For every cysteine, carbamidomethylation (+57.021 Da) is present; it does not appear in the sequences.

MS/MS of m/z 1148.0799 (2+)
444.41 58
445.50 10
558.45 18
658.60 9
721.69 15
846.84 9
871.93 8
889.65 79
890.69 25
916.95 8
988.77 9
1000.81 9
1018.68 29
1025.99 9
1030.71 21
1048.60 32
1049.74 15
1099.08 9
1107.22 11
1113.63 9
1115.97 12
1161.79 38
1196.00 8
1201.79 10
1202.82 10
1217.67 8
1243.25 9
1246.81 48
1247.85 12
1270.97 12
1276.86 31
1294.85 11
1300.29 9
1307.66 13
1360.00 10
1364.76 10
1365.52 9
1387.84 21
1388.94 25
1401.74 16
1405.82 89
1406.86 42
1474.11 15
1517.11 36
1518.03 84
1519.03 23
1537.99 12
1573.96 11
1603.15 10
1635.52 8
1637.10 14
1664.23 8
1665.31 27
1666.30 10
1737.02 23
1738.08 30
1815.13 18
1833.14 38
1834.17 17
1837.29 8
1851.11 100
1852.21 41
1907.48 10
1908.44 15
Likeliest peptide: (+43.01)-SLSQSFENLLDEPAYGLIQK (prob. 0.85); alternatively another sequence or form (prob. 0.15)
Mods: carbamylation on the N-terminus
Formula: C102H159N25O35
Error: +1.0 ppm
Bonds covered: 7 of 19
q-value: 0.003
Residues the ladder does not order: S1-Q4, S5-N8, L10-D11, P13-A14, G16-K20
Peak assignments: 558.45 = y5 | 721.69 = y6 | 889.65 = y8 | 890.69 = y8 isotope | 1018.68 = y9 | 1246.81 = y11 | 1247.85 = y11 isotope | 1360.00 = y12 | 1837.29 = y16

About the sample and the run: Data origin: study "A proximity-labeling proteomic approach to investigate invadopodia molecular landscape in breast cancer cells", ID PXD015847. organism=Homo sapiens. Recorded for this sample: strain: MDA-MB-231; material: cells; extract: avidin pulldown of biotinylated proteins. enzyme=trypsin. Instrument for these spectra: LTQ Orbitrap Velos. Fragment masses are of low resolution, good to about 0.5 m/z.